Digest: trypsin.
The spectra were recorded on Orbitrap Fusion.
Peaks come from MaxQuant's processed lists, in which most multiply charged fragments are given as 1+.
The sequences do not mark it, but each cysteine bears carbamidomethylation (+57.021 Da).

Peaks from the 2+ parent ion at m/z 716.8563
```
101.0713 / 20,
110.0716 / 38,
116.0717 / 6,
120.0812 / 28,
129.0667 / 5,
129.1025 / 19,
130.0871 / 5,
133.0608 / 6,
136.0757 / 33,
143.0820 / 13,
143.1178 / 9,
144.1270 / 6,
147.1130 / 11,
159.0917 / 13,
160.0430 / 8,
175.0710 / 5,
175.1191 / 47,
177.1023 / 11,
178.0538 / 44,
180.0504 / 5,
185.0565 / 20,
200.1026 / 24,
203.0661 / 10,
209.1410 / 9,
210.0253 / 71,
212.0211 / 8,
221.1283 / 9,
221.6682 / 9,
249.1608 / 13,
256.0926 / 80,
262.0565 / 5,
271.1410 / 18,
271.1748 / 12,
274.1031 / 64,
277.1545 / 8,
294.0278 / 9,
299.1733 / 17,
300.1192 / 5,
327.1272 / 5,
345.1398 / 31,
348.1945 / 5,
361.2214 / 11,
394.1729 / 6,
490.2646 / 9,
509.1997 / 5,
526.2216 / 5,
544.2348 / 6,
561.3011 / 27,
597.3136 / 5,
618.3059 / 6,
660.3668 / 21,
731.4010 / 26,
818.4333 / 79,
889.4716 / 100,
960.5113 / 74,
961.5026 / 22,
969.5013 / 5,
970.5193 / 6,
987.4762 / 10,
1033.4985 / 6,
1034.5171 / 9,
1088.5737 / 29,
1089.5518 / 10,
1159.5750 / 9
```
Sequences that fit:
1. DSAAQAASAVAESVR (99%)
Modifications: none; Elemental formula: C57H97N19O24; Calculated mass: 1431.6954 Da; Bonds covered: 12 of 14; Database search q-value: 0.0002; Observed mass: 1431.698 Da
Matched peaks: y_1 at 175.1191 | y_3 at 361.2214 | y_4 at 490.2646 | y_5 at 561.3011 | y_6 at 660.3668 | y_7 at 731.4010 | y_8 at 818.4333 | y_9 at 889.4716 | y_10 at 960.5113 | y_11 at 1088.5737 | b_2 at 203.0661 | b_3 at 274.1031 | b_4 at 345.1398 | b_6 at 544.2348 | b_2-H2O at 185.0565 | b_3-H2O at 256.0926 | b_4-H2O at 327.1272 | b_6-H2O at 526.2216 | a_2 at 175.0710 | int(AA) at 143.0820 | int(AQ) at 200.1026 | int(AAQ) at 271.1410 | imm Q at 101.0713